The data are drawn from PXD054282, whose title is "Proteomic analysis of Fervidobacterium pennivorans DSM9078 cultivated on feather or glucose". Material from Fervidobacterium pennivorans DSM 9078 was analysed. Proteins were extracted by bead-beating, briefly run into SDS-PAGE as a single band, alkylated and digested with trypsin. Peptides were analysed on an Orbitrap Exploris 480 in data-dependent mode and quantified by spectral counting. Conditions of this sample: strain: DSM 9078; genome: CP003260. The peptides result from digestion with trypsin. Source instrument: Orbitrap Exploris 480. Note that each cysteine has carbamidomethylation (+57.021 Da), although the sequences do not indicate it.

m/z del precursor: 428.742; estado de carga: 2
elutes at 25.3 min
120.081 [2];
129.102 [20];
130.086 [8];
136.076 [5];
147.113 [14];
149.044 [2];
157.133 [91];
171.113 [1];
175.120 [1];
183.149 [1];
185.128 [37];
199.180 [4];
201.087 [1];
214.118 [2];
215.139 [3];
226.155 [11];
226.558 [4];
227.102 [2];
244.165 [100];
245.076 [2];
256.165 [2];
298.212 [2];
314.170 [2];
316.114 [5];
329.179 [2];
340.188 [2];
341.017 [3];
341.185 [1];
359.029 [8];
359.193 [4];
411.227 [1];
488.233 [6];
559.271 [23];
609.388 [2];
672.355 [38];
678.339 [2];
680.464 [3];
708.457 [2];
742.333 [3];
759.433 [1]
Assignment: AIIAEDPK
Chance of being right: 0.99
Molecular formula: C38H65N9O13
Monoisotopic mass: 855.4702 Da
Protein: S-adenosylmethionine synthase (metK, H9UAG0)
Organism: Fervidobacterium pennivorans
Observed mass: 855.469 Da
Peak assignments:
120.081 [2] = ?;
129.102 [20] = y1-H2O;
130.086 [8] = y1-NH3;
136.076 [5] = ?;
147.113 [14] = y1;
149.044 [2] = ?;
157.133 [91] = a2;
171.113 [1] = ?;
175.120 [1] = ?;
183.149 [1] = ?;
185.128 [37] = b2;
199.180 [4] = ?;
201.087 [1] = AE internal;
214.118 [2] = ?;
215.139 [3] = ?;
226.155 [11] = y2-H2O;
226.558 [4] = ?;
227.102 [2] = ?;
244.165 [100] = y2;
245.076 [2] = ED internal;
256.165 [2] = ?;
298.212 [2] = b3;
314.170 [2] = IAE internal;
316.114 [5] = AED internal;
329.179 [2] = ?;
340.188 [2] = ?;
341.017 [3] = ?;
341.185 [1] = y3-H2O;
359.029 [8] = ?;
359.193 [4] = y3;
411.227 [1] = ?;
488.233 [6] = y4;
559.271 [23] = y5;
609.388 [2] = ?;
672.355 [38] = y6;
678.339 [2] = ?;
680.464 [3] = ?;
708.457 [2] = ?;
742.333 [3] = ?;
759.433 [1] = ?